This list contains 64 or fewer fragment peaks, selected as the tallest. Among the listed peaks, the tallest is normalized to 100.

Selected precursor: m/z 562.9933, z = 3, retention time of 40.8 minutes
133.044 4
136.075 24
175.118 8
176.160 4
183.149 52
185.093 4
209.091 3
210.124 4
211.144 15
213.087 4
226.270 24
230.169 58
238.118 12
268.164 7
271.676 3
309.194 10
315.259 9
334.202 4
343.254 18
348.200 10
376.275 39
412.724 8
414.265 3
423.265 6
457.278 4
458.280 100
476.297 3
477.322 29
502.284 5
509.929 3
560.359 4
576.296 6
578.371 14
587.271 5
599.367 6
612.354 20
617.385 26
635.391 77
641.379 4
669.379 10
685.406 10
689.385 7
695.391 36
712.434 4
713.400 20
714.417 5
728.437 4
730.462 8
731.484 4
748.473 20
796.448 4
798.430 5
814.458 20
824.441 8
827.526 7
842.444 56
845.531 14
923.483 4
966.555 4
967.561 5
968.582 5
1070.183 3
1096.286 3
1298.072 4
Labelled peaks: y1 (376.28) | y2 (477.32) | y3 (578.37) | y4 (635.39) | y5 (748.47) | y6 (845.53) | y6++ (423.27) | b1 (343.25) | b2 (458.28) | b4 (612.35) | b5 (713.40) | b6 (842.44) | y3-H2O (560.36) | y4-H2O (617.39) | y4-H2O++ (309.19) | y5-H2O (730.46) | y6-H2O++ (414.27) | b5-H2O (695.39) | a1 (315.26) | a5 (685.41) | PL-CO internal (183.15) | DP-CO internal (185.09) | PL internal (211.14) | DP internal (213.09) | PLG internal (268.16) | whole tag (230.17)
Best candidate: (tmt)-LDPGTEPLGTTK(tmt)
Estimated confidence: secure
Calculated mass: 1685.9605 Da; Error: -1.5 ppm; Intensity explained: 72%; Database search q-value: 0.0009; From protein: Testis-expressed protein 264 (TEX264, Q9Y6I9); Residues: 289-300; Organism: Homo sapiens; Stretches of unproven order: P3-G4

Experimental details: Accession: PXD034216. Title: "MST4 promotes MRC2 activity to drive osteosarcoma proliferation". Organism: Homo sapiens. The digesting enzyme was trypsin. Fragmentation was carried out by HCD, with Orbitrap Fusion as the instrument.